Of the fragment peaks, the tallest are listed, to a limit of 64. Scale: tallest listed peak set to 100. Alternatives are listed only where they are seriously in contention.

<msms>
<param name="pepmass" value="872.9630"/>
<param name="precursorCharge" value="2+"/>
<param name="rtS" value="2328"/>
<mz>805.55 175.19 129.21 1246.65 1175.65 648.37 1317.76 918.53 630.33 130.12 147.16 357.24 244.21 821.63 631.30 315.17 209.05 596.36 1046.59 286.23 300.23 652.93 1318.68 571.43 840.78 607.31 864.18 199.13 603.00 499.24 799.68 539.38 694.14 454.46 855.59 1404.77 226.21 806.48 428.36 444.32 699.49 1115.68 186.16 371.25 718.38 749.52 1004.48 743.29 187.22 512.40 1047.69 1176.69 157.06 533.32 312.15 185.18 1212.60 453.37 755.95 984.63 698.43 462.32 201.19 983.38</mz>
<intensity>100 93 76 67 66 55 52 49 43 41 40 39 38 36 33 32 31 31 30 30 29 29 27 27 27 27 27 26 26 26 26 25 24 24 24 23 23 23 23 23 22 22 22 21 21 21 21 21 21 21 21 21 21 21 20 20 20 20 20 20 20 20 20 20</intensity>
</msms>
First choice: KDLAAAEQISASAVSQR
Posterior probability: 99%
Mods: none
Precursor mass error: -0.0 ppm
Bonds covered: 10 of 16
Organism: Mycolicibacterium smegmatis
Observed mass: 1743.911 Da
Order not fixed by the main ion series: K1-D2, A11-Q16
Matched peaks: [(805.55, "y8"), (175.19, "y1"), (1246.65, "y12"), (1175.65, "y11"), (1317.76, "y13"), (918.53, "y9"), (630.33, "y6-NH3"), (357.24, "b3"), (244.21, "b2"), (1046.59, "y10"), (286.23, "y2-NH3"), (1318.68, "y13 isotope"), (864.18, "parent-H2O++"), (499.24, "b5"), (226.21, "b2-H2O"), (806.48, "y8 isotope"), (428.36, "b4"), (699.49, "b7"), (718.38, "y7"), (1047.69, "y10 isotope"), (1176.69, "y11 isotope"), (157.06, "y1-H2O")]

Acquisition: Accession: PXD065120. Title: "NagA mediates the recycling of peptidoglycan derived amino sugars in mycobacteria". Sample source (organism): Mycolicibacterium smegmatis. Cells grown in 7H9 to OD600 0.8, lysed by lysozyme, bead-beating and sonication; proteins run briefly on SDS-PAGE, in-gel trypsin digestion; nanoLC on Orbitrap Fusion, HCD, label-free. Conditions of this sample: material: whole cells; medium: Middlebrook 7H9; time: mid-exponential phase (OD600 0.8); genotype: wild type. Proteolysis was carried out with trypsin. Data acquired on Orbitrap Fusion. Fragment tolerance: 0.5 m/z.